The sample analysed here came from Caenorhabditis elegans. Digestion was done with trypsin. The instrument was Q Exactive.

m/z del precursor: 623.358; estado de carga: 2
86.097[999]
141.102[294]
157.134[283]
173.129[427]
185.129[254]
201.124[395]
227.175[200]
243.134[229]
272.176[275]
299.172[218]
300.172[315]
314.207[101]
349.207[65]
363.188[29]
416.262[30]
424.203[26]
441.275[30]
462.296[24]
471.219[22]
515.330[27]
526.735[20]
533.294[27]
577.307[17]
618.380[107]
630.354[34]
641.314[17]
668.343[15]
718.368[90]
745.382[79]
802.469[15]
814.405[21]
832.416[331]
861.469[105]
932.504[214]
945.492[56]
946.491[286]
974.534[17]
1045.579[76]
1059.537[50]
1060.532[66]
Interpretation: SLLANEGVLTTK [very high]
Modified residues: none
Cleavages seen: 6 of 11
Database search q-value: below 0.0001
From protein: phenylalanine--tRNA ligase (fars-1, Q9GYS8)
Species: Caenorhabditis elegans
Observed mass: 1244.701 Da
Fragment assignments:
86.097 imm. L/I
173.129 a2
201.124 b2
932.504 y9
227.175 LL internal
618.380 y6
861.469 y8
314.207 b3
1045.579 y10
349.207 y3
462.296 y4
Probably co-isolated: ALNISDDVIQR (2+), giving b2 185.129, b3 299.172, y3 416.262, y4 515.330, y5 630.354, y6 745.382, y7 832.416, y8 945.492, y9 1059.537